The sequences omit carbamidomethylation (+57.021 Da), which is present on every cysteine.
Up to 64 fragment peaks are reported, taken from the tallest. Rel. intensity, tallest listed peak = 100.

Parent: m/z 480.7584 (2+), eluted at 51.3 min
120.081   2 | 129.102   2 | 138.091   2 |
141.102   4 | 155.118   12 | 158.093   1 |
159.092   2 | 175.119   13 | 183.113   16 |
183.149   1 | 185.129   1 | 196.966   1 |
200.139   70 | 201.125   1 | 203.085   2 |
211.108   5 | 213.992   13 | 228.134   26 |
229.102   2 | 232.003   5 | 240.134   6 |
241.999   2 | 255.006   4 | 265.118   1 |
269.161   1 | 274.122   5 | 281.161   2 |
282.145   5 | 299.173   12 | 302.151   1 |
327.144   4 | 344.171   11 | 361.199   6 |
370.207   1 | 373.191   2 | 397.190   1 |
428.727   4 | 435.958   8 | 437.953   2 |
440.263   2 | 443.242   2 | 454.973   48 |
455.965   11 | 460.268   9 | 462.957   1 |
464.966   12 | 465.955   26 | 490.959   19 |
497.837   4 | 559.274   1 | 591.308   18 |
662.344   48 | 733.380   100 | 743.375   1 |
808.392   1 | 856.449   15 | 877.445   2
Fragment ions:
733.380  y6
200.139  a2
662.344  y5
228.134  b2
591.308  y4
175.119  y1
299.173  b3
344.171  y2-17
460.268  y3
361.199  y2
211.108  b2-17
282.145  b3-17
274.122  int(AAM)
373.191  int(AAMV)
159.092  imm W
443.242  y3-17
203.085  int(AM)
281.161  b3-18
158.093  y1-17
302.151  int(AMV)
185.129  int(LA)
370.207  b4
Assignment: NLAAMVWR
Chance of being right: 99%
Alternatives: none found
Elemental formula: C43H69N13O10S
Precursor mass error: +1.2 ppm
Matched intensity: 59%
Protein match: SREBP regulating gene protein (SPRING1, Q9H741)
Residues: 3-10

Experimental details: The sample comes from Homo sapiens. The spectra were recorded with HCD fragmentation.